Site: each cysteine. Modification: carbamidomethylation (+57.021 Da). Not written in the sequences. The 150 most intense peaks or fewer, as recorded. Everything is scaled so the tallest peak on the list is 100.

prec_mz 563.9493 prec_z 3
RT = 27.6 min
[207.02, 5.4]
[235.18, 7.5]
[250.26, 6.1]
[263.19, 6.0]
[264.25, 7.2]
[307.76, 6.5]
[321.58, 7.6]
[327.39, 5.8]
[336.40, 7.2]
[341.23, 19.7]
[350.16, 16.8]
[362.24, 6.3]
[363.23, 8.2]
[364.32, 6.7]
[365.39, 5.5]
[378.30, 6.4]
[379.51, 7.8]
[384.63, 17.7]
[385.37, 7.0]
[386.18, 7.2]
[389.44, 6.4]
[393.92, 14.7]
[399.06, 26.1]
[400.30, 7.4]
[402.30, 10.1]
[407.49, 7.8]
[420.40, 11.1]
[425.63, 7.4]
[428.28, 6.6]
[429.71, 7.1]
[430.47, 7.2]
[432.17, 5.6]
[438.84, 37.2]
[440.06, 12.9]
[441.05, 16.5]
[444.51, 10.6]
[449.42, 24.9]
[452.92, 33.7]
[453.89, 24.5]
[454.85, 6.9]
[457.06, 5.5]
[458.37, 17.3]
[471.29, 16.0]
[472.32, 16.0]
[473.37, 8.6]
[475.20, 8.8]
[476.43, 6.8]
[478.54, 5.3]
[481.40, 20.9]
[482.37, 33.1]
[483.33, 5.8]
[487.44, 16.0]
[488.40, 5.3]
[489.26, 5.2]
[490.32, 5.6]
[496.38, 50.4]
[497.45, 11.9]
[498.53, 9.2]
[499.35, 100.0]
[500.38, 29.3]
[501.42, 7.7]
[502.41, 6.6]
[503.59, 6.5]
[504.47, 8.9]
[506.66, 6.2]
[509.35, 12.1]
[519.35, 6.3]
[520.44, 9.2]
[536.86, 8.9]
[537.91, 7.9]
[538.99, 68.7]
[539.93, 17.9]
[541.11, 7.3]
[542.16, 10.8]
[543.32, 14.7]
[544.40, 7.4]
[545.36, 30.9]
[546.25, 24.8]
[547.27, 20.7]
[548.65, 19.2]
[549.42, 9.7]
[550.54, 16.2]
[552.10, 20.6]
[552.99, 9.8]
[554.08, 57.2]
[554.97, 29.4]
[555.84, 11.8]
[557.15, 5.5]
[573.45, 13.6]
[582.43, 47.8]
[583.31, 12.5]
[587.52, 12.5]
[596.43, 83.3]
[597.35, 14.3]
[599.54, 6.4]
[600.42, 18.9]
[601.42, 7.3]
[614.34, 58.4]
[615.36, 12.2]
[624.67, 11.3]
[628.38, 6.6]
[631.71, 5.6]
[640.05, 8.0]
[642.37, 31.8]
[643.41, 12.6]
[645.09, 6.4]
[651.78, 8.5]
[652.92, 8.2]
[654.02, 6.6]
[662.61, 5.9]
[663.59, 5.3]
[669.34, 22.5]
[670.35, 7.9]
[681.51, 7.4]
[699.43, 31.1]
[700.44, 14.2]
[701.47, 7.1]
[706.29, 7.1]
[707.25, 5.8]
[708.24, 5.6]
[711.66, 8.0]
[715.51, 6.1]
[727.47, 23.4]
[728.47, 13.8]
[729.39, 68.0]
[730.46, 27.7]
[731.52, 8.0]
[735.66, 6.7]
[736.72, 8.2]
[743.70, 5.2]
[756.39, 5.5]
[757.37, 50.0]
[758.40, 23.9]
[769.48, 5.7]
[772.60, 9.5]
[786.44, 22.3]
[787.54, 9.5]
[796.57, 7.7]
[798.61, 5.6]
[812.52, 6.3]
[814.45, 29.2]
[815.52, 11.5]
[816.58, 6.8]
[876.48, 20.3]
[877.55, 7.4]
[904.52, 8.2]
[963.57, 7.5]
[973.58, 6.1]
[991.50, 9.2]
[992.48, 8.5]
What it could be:
1. LKGEATVS[Formyl]FDDPPSAK [strong, 90%]
PTMs: formylation on S8; Formula: C74H116N18O27; Theoretical neutral mass: 1688.8257 Da; Precursor error: +0.2 ppm; Share of listed intensity explained: 31%; Order taken from the database: L1-E4, A5-T6, D11-P12, P13-A15
Labelled peaks:
499.35 → y5+ or b5+
596.43 → y11++ or b11++
538.99 → b10++
729.39 → y7+
614.34 → y6+
496.38 → y9++
438.84 → y8++
699.43 → b7+
814.45 → b8+
730.46 → y7+ 13C
876.48 → y8+
600.42 → b6+
471.29 → a5+
700.44 → b7+ 13C
615.36 → y6+ 13C
815.52 → b8+ 13C
402.30 → y4+
772.60 → b15++
991.50 → y9+
877.55 → y8+ 13C
601.42 → b6+ 13C
428.28 → b4+

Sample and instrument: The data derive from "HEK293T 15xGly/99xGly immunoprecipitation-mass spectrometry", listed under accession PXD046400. The sample comes from Homo sapiens. Experimental condition: strain: HEK293T; material: cells; extract: anti-HA immunoprecipitate. Protein digestion was performed with trypsin. Note that the data were acquired on LTQ Orbitrap Elite with CID fragmentation. The fragment scans are low resolution (about ±0.5 m/z).